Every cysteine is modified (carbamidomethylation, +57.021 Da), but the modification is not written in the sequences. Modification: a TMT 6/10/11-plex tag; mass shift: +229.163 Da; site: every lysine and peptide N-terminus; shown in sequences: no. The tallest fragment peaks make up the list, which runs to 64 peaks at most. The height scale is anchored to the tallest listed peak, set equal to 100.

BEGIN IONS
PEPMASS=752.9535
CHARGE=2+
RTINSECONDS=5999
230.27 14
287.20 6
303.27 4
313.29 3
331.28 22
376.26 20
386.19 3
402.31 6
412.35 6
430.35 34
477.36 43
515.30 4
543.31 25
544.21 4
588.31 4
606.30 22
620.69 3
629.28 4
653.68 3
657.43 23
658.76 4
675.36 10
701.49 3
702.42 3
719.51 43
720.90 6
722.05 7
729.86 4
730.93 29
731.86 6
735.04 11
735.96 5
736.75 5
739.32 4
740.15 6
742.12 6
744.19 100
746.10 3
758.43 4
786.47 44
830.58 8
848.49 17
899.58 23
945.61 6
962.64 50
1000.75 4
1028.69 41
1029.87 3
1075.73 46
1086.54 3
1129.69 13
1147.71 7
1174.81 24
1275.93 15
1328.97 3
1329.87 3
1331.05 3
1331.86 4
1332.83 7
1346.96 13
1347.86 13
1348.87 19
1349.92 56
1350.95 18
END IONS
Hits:
1. TVLNELETK (almost certain, 99%)
Mods: only the fixed ones
Matched intensity: 66%
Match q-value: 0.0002
Protein: Ubiquitin hydrolase (PAPYR_2143, A0ABQ8UTZ8)
Position in protein: 578-586
Precursor neutral mass: 1503.892 Da
Peak identities:
a_1 303.27
b_1 331.28
y_1 376.26
a_2 402.31
b_2-H2O 412.35
b_2 430.35
y_2 477.36
b_3 543.31
b_3 isotope 544.21
y_3 606.30
b_4 657.43
y_4-H2O 701.49
y_4 719.51
precursor-H2O++ 744.19
b_5 786.47
y_5-H2O 830.58
y_5 848.49
b_6 899.58
y_6-NH3 945.61
y_6 962.64
b_7 1028.69
b_7 isotope 1029.87
y_7 1075.73
b_8 1129.69
y_8 1174.81

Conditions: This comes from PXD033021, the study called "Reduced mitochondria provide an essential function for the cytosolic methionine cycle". The specimen is from Paratrimastix pyriformis. Sample details: material: cells; tmt channels: differential centrifugation subcellular fractions (LOPIT). The peptides come from proteins digested with trypsin. Spectra were recorded on Orbitrap Fusion using CID fragmentation. Fragment tolerance: 0.5 m/z.